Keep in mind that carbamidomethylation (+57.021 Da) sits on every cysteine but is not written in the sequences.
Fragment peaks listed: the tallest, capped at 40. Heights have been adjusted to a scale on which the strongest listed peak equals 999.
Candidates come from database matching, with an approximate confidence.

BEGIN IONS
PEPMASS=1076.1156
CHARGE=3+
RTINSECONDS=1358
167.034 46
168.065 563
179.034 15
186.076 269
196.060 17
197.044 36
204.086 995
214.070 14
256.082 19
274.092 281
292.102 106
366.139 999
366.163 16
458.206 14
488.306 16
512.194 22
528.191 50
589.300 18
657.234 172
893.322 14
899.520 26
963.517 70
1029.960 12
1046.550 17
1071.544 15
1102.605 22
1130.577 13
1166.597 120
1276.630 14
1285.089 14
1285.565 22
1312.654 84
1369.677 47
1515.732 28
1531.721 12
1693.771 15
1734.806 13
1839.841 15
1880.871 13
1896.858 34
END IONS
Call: N(HexNAc5Hex5Fuc1NeuAc1)M(ox)TLLVEK [0.90]
Modified residues: an N-glycan of composition HexNAc5Hex5Fuc1NeuAc1 on N1 and oxidation on M2; Molecular formula: C128H216N16O76S; Theoretical neutral mass: 3225.3250 Da; Share of listed intensity explained: 90%; Bond coverage: 2 of 7; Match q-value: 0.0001
Identified fragments: y(4)+ (488.306), b(5)+ (589.300), b(4)-H2O+ (458.206), HexNAc-2H2O (168.065), HexNAc-H2O (186.076), HexNAc (204.086), NeuAc-H2O (274.092), NeuAc (292.102), HexHexNAc (366.139), HexHexNAcFuc (512.194), Hex2HexNAc (528.191), HexHexNAcNeuAc (657.234), Y0+ (963.517), Y1+ (1166.597), Y1+Fuc+ (1312.654), Y2+ (1369.677), Y2+Fuc+ (1515.732), Y3+ (1531.721), Y4+ (1693.771)

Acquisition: Protein digestion was performed with trypsin. The experiment used HCD for fragmentation.